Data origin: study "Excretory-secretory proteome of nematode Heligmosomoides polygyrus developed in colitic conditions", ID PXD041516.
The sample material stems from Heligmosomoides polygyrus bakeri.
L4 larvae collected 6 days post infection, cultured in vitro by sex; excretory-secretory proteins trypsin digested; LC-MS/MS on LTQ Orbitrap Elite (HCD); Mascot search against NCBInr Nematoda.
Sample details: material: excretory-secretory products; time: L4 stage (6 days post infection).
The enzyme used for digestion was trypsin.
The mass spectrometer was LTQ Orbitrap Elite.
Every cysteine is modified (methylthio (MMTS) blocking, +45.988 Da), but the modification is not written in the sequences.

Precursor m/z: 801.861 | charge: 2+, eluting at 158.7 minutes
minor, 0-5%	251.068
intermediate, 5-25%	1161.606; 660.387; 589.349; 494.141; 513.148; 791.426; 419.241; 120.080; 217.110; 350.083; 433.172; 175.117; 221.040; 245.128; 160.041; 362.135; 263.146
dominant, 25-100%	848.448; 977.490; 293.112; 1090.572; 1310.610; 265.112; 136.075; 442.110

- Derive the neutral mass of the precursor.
  1601.707 Da, which is the difference m/z − 1.00728 multiplied by 2.

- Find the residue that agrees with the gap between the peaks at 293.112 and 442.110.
  The gap comes to 148.998. The residue that fits is cysteine (C) with methylthio (MMTS) blocking, residue mass 148.997.

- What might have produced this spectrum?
  YECALEGMAGLMIR
Assignment confidence: high
Other candidates: -

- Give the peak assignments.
    136.075 Imm-Y
  175.117 y1
  221.040 int. CA
  293.112 b2
  350.083 int. ECA
  419.241 y3
  442.110 b3
  513.148 b4
  589.349 y5
  660.387 y6
  791.426 y7
  848.448 y8
  977.490 y9
  1090.572 y10
  1161.606 y11
  1310.610 y12